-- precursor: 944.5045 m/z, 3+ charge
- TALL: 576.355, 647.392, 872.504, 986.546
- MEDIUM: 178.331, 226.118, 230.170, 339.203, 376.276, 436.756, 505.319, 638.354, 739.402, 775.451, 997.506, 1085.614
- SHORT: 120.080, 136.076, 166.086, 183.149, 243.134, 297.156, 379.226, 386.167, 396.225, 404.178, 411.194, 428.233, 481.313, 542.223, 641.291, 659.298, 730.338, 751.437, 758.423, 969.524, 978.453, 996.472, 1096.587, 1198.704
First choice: SSGTASSVAFTPLQGLEIVNPQAAEK(+229.16)
Probability: 90%
Other contenders: none in contention
Modifications: a TMT 6/10/11-plex tag on K26
Formula: C121[13C]4H204N31[15N]O42
Theoretical neutral mass: 2830.4915 Da
Precursor error: +0.0 ppm
Explained intensity: 84%
Bond coverage: 11 of 25
Source protein: U4/U6 small nuclear ribonucleoprotein Prp31 (PRPF31, Q8WWY3)
Residues: 445-470
Residues whose order the peaks leave open: S1-A5, S6-T11, P12-E17
Assigned peaks: 120.080 [immonium F], 226.118 [int. PQ], 230.170 [cleaved tag], 243.134 [int. LE], 297.156 [int. PQA], 339.203 [int. PLQ], 376.276 [y1], 379.226 [y5-H2O^2+], 386.167 [b5-H2O], 396.225 [int. PLQG], 404.178 [b5], 436.756 [y6^2+], 505.319 [y2], 576.355 [y3], 638.354 [int. PLQGLE], 647.392 [y4], 659.298 [b8-H2O], 730.338 [b9-H2O], 758.423 [y5-NH3], 775.451 [y5], 872.504 [y6], 969.524 [y7-NH3], 978.453 [b11-H2O], 986.546 [y7], 996.472 [b11], 1085.614 [y8], 1198.704 [y9]

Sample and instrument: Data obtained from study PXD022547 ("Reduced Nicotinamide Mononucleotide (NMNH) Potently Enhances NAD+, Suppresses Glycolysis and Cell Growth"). The sample material stems from Homo sapiens. Recorded for this sample: material: cultured cells. Protease for the digest: trypsin. Setup: Orbitrap Fusion Lumos, HCD.